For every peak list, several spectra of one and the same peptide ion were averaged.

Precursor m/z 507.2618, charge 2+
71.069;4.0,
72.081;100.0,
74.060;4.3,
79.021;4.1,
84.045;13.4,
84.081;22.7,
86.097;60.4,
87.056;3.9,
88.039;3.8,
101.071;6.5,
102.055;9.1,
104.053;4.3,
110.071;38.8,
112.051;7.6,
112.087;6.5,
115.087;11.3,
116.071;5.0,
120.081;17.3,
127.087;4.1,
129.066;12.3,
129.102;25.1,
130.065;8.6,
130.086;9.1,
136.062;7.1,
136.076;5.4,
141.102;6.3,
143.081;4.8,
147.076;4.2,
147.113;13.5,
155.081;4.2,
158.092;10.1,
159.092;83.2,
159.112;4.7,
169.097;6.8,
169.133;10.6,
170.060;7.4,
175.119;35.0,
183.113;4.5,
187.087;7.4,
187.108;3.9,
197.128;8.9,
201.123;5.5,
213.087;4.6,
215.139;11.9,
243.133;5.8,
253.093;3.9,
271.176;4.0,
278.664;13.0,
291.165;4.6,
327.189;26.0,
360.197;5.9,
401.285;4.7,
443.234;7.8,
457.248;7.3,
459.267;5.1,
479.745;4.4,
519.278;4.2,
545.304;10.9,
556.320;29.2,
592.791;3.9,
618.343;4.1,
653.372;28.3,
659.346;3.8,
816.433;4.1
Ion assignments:
mz,ion
175.119,y(1)
360.197,y(3)
459.267,y(4)
556.320,y(5)
278.664,y(5)++
653.372,y(6)
327.189,y(6)++
158.092,y(1)-NH3
147.076,a(2)
169.133,internal PV-CO
197.128,internal PV
72.081,V immonium
84.045,Q-NH3 immonium
101.071,Q immonium
112.087,R-NH3 immonium
159.092,W immonium
Proposed peptides:
#1 SSWPPVGQR | very strong, 99%
Modified residues: none
Chemical formula: C45H68N14O13
Theoretical neutral mass: 1012.5090 Da
Species: Escherichia coli

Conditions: The sample was obtained from Escherichia coli. MS2 fragmentation method: HCD.